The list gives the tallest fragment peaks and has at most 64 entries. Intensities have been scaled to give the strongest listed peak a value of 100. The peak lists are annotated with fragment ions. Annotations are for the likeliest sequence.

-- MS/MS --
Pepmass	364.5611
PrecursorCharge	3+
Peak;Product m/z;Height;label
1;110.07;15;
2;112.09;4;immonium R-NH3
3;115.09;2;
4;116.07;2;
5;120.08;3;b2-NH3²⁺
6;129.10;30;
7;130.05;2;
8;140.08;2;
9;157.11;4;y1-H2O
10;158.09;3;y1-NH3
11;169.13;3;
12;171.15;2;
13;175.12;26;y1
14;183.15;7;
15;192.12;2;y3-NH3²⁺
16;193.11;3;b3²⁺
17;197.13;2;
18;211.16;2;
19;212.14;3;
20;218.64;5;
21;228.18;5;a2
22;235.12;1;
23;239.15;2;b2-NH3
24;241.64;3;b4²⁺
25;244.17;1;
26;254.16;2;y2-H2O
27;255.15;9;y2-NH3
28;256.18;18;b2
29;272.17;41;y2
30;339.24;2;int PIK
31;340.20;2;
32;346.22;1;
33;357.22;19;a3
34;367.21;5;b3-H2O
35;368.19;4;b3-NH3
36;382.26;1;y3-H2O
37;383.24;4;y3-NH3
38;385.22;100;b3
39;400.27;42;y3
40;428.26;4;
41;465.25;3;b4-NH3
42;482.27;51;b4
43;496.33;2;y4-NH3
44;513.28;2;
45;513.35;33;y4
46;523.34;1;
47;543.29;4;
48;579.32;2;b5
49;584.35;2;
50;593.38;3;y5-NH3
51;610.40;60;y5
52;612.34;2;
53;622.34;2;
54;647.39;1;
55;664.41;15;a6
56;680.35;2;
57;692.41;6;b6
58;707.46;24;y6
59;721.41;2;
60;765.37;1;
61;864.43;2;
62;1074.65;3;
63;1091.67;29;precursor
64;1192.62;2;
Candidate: RVEPPIKPR - 0.99
Molecular formula: C49H86N16O12
Precursor mass error: +0.3 ppm
Bond coverage: 7 of 8
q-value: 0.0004
Taxon: Spodoptera frugiperda
Observed mass: 1090.661 Da
Stretches of unproven order: R1-V2

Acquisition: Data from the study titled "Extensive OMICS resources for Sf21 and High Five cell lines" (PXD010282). Species in the dataset: Spodoptera frugiperda and Trichoplusia ni. Sample details: strain: Sf21; material: cells; extract: tryptic peptides, high pH reversed-phase prefractionated; method: MaxQuant Andromeda peak list, HCD FTMS. The digestion used trypsin. Processing: isotope clusters collapsed and converted to charge 1; other peaks left as measured.